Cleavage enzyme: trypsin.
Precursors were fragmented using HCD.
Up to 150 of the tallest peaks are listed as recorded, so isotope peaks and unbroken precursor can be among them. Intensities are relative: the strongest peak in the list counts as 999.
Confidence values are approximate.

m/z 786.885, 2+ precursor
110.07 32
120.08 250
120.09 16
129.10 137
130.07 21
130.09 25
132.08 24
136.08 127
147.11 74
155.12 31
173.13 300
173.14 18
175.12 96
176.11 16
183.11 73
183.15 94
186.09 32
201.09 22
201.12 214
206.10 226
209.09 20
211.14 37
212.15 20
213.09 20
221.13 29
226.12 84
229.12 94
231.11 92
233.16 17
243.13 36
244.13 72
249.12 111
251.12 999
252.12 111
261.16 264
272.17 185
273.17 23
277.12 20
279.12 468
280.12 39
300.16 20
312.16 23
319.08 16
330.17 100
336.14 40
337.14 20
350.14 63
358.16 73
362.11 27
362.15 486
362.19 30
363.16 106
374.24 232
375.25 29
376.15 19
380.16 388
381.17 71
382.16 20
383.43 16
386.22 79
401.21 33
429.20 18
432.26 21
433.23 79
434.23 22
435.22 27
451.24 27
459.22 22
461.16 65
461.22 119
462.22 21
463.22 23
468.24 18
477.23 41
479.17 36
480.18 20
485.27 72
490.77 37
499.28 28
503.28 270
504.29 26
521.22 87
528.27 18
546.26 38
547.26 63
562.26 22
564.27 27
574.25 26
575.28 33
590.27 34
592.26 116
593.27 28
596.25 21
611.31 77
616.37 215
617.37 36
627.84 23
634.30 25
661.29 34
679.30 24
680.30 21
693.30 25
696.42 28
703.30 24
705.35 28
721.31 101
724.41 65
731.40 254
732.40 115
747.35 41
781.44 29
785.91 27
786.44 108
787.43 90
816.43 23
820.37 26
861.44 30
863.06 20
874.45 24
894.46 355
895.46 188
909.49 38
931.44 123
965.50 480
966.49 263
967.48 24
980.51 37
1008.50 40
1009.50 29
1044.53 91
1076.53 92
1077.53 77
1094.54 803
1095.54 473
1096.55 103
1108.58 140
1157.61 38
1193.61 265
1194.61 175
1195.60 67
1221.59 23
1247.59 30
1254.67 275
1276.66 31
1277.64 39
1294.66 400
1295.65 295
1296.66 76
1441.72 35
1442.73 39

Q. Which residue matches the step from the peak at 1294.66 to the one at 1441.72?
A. The residue mass of phenylalanine (F) is 147.07, which matches the gap of 147.06.

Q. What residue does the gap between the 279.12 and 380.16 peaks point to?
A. A difference of 101.04 is observed; it matches threonine (T), residue mass 101.05.

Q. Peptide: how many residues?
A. It has 13 residues.

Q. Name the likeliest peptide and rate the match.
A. MFTVEAYDIELNK
ID confidence: 99%

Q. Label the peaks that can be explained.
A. 147.11 y1 | 261.16 y2 | 374.24 y3 | 503.28 y4 | 616.37 y5 | 731.40 y6 | 894.46 y7 | 965.50 y8 | 1094.54 y9 | 1193.61 y10 | 1294.66 y11 | 1441.72 y12 | 279.12 b2 | 380.16 b3 | 129.10 y1-H2O | 130.09 y1-NH3 | 244.13 y2-NH3 | 485.27 y4-H2O | 1076.53 y9-H2O | 1277.64 y11-NH3 | 362.15 b3-H2O | 461.22 b4-H2O | 590.27 b5-H2O | 251.12 a2 | 173.13 TV-CO internal | 183.11 TV-H2O internal | 201.09 EA internal | 201.12 TV internal | 221.13 FT-CO internal | 229.12 VE internal | 231.11 FT-H2O internal | 243.13 IE internal | 249.12 FT internal | 300.16 VEA internal | 350.14 AYD internal | 358.16 DIE internal | 401.21 TVEA internal | 463.22 VEAY internal | 477.23 FTVE internal | 479.17 EAYD internal | 521.22 YDIE internal | 120.08 F immonium | 136.08 Y immonium | 252.12 a2 M+1 | 280.12 b2 M+1 | 363.16 b3-H2O M+1 | 375.25 y3 M+1 | 381.17 b3 M+1 | 462.22 b4-H2O M+1 | 480.18 EAYD internal M+1 | 617.37 y5 M+1 | 732.40 y6 M+1 | 966.49 y8 M+1 | 1077.53 y9-H2O M+1 | 1095.54 y9 M+1 | 1295.65 y11 M+1 | 1296.66 y11 M+2 | 1442.73 y12 M+1